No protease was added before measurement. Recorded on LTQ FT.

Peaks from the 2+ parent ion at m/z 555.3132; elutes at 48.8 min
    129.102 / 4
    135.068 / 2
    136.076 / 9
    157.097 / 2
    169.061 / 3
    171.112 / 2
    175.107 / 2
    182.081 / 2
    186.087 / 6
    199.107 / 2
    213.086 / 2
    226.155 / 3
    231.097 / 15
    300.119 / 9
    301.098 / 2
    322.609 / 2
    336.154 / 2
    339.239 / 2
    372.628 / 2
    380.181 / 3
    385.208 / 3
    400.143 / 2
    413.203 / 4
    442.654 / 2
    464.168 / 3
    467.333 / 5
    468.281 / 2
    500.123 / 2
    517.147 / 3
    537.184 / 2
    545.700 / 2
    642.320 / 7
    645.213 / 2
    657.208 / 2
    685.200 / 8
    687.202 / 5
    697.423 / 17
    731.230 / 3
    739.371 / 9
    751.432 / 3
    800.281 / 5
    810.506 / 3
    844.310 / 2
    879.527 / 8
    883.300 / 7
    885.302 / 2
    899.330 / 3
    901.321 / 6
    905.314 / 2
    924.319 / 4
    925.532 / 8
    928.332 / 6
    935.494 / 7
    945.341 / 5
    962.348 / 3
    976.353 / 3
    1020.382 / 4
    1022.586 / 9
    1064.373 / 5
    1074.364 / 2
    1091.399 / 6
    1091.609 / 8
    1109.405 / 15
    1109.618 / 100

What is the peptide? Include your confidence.
SPDLPKLKPD
Confidence in the match: 99%

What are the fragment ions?
prec 1109.618 | y6 697.423 | y2 231.097 | y9 1022.586 | b3 300.119 | b8 879.527 | y8 925.532 | internal PKLK 467.333 | b4 413.203 | a4 385.208 | b7 751.432 | y7 810.506 | a2 157.097 | y2-H2O 213.086 | internal LPK 339.239

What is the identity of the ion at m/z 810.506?
m/z 810.506: y7, the last 7 residues (LPKLKPD), charge 1+.

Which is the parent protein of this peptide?
Albumin (ALB, P02769, Bos taurus), residues 133 to 142.

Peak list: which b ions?
b3, b4, b7 and b8.

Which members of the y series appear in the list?
y2, y6, y7, y8 and y9.